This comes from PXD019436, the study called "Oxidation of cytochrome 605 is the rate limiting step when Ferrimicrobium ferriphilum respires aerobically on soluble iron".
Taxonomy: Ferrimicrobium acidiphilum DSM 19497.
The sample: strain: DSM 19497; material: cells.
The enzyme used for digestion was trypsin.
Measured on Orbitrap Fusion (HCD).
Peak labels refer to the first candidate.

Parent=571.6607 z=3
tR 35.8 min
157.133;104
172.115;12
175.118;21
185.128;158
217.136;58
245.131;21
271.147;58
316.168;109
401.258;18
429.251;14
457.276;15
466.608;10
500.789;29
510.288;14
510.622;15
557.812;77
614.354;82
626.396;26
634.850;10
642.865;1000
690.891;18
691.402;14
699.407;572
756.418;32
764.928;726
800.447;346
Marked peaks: a2 157.133 | y1 175.118 | b2 185.128 | internal ML-CO 217.136 | internal ML 245.131 | b3 316.168 | a4 401.258 | b4 429.251 | y8++ 457.276 | y13+++ 466.608 | y9++ 500.789 | y14+++ 510.288 | y14+++ M+1 510.622 | y10++ 557.812 | y11++ 614.354 | y6 626.396 | y12++ 642.865 | y13-NH3++ 690.891 | y13++ 699.407 | y14-NH3++ 756.418 | y14++ 764.928 | b8 800.447
Sequence: LAMLGLNSMRPIVAAR - confident
Modifications: none
Formula: C74H133N23O19S2
Precursor error: +0.8 ppm
Protein match: Acyl-CoA dehydrogenase (mmgC3, A0A0D8FUZ2)
Residues: 237-252
Protein's organism: Ferrimicrobium acidiphilum
Stretches of unproven order: L1-A2, M9-R10, P11-A15